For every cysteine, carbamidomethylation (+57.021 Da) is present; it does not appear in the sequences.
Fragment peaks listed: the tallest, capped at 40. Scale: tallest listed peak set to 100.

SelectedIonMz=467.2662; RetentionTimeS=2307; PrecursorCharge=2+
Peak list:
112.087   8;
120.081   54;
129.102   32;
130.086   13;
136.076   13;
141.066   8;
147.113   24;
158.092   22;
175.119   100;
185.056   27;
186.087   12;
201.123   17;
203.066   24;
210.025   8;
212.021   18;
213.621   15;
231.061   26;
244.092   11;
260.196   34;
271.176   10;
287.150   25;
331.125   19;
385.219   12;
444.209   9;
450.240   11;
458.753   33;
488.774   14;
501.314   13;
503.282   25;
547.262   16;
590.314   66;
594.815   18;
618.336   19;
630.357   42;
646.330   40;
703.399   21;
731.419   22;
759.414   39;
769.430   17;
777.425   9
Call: FRENVLR
Match confidence: secure
PTMs: none
Elemental formula: C41H68N14O11
Monoisotopic mass: 932.5192 Da
Error: -1.4 ppm
Cleavages seen: 5 of 6
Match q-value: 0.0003
Assignments:
175.119: y1
501.314: y4
630.357: y5
547.262: b4
646.330: b5
759.414: b6
158.092: y1-NH3
271.176: y2-NH3
769.430: y6-NH3
385.219: y6-NH3^2+
287.150: b2-NH3
618.336: a5
731.419: a6
458.753: parent-NH3^2+
244.092: internal EN
112.087: imm R-NH3
120.081: imm F

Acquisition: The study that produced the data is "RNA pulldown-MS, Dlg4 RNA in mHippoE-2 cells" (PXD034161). Origin (species): Mus musculus. The study seeks RNA-binding proteins that prefer m6A-modified RNA, using a biotinylated RNA bait from a known m6A site in the Dlg4 (PSD-95) mRNA 3'-UTR. Lysates of a mouse hippocampal cell line were pulled down with m6A-RNA, unmodified A-RNA or no RNA, and the eluates were compared by proteomics. Recorded for this sample: strain: mHippoE-2; material: hippocampal cell line lysate; extract: RNA pulldown, streptavidin-agarose, biotin elution. The digestion used trypsin. For these measurements the instrument was Q Exactive HF.